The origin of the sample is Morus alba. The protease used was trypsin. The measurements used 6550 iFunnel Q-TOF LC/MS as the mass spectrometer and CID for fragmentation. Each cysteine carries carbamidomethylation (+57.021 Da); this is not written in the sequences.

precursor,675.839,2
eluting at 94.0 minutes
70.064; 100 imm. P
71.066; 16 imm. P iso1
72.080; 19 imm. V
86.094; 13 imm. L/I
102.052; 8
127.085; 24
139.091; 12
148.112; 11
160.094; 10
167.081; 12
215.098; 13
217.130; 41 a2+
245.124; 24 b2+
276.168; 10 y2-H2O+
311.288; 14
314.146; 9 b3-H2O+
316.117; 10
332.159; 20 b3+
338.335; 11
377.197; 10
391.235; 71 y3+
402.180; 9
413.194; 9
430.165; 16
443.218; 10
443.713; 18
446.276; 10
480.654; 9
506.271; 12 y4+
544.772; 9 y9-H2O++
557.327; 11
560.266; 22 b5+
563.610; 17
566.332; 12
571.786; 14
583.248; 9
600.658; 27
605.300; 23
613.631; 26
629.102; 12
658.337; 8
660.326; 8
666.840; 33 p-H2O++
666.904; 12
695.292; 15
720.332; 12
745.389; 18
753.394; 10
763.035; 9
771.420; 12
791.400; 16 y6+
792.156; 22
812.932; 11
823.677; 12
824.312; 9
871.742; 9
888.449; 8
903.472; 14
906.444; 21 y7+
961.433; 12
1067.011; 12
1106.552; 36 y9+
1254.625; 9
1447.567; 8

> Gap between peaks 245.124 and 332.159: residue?
Difference 87.035, in line with serine (S) (residue mass 87.032).

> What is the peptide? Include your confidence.
PFSLDVWDPFK
Probability correct: 99%
Lower-ranked matches: none in contention

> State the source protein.
SHSP domain-containing protein (L484_006034, W9QP55, Morus notabilis), residues 18 to 28 (other genes whose proteins hold it: 1).

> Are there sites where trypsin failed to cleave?
Missed sites: 0.